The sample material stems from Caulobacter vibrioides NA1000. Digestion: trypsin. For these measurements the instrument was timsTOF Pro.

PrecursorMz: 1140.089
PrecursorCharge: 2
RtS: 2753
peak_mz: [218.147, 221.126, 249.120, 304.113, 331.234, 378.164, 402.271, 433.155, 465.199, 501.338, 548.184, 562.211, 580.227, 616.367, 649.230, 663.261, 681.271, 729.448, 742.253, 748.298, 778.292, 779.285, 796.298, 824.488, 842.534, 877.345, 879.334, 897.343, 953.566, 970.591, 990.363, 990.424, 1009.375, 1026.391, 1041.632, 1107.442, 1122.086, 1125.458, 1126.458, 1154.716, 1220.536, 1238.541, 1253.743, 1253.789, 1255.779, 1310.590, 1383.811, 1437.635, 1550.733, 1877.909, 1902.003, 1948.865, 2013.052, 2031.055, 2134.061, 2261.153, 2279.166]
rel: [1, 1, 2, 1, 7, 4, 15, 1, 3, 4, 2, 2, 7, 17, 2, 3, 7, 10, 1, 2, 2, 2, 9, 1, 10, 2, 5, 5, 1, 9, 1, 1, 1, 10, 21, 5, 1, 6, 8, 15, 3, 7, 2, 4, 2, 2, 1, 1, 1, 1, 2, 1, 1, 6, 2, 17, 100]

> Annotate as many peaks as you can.
218.15 -> y2 | 221.13 -> a2 | 249.12 -> b2 | 304.11 -> internal-SDT | 331.23 -> y3 | 378.16 -> b3 | 402.27 -> y4 | 433.16 -> internal-ESDT | 465.20 -> b4 | 501.34 -> y5 | 562.21 -> b5-H2O | 580.23 -> b5 | 616.37 -> y6 | 663.26 -> b6-H2O | 681.27 -> b6 | 729.45 -> y7 | 778.29 -> b7-H2O | 796.30 -> b7 | 842.53 -> y8 | 879.33 -> b8-H2O | 897.34 -> b8 | 953.57 -> y9-NH3 | 970.59 -> y9 | 1026.39 -> b9 | 1041.63 -> y10 | 1107.44 -> b10-H2O | 1125.46 -> b10 | 1126.46 -> b10 isotope | 1154.72 -> y11 | 1220.54 -> b11-H2O | 1238.54 -> b11 | 1253.79 -> y12 | 1437.64 -> b13 | 1550.73 -> b14 | 1877.91 -> b17 | 1902.00 -> y18 | 2013.05 -> y19-H2O | 2031.06 -> y19 | 2279.17 -> precursor

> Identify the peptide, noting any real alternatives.
TFESDTDTEVIAQLIDVALAK
Confidence in the match: firm, 99%

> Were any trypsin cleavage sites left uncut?
Zero.

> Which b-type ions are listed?
b2, b3, b4, b5, b6, b7, b8, b9, b10, b11, b13, b14 and b17.

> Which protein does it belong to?
Glutamine--fructose-6-phosphate aminotransferase [isomerizing] (glmS, Q9ABV2), residues 117 to 137.